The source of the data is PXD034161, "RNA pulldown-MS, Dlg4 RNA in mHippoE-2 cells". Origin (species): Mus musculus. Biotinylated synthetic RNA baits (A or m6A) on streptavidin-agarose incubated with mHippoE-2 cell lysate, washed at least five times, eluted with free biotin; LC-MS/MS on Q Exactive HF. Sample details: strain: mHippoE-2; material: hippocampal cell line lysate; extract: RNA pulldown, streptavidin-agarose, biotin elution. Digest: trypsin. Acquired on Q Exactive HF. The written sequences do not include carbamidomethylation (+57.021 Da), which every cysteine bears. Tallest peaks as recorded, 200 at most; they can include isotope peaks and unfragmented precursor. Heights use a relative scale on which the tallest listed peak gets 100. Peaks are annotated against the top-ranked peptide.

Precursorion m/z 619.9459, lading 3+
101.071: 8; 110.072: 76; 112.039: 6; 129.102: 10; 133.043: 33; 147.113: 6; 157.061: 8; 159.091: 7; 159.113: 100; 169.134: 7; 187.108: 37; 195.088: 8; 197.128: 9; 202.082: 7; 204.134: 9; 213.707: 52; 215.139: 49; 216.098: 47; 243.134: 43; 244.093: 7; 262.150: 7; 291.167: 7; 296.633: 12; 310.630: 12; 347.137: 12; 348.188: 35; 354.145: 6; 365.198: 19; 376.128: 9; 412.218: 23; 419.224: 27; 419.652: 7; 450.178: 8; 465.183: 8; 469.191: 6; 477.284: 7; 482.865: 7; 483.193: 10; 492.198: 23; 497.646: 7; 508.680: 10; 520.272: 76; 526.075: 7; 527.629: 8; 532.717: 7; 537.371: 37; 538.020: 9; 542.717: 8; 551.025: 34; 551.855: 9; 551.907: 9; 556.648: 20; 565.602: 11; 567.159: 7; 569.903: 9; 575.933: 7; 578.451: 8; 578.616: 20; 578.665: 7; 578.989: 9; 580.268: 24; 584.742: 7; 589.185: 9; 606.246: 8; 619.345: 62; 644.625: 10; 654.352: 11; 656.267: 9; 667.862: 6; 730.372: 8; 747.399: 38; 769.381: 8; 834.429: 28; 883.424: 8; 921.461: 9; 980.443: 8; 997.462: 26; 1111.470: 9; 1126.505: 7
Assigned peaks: 147.11 -> y1, 204.13 -> y2, 291.17 -> y3, 348.19 -> y4, 419.22 -> y5, 520.27 -> y6, 747.40 -> y8, 834.43 -> y9, 921.46 -> y10, 187.11 -> b2, 347.14 -> b3, 129.10 -> y1-H2O, 730.37 -> y8-NH3, 365.20 -> y8-H2O 2+, 159.11 -> a2, 202.08 -> GSG internal, 216.10 -> AGS internal, 376.13 -> CSQ internal, 101.07 -> immonium Q, 133.04 -> immonium C(cam)
Proposed peptide: SVCSQSSSNSSQVTAGSGK (very high)
PTMs: only the fixed ones
Elemental formula: C70H120N24O33S
Precursor mass error: -0.6 ppm
Backbone bonds with an ion: 11 of 18
Stretches of unproven order: S1-V2, S4-N9, Q12-V13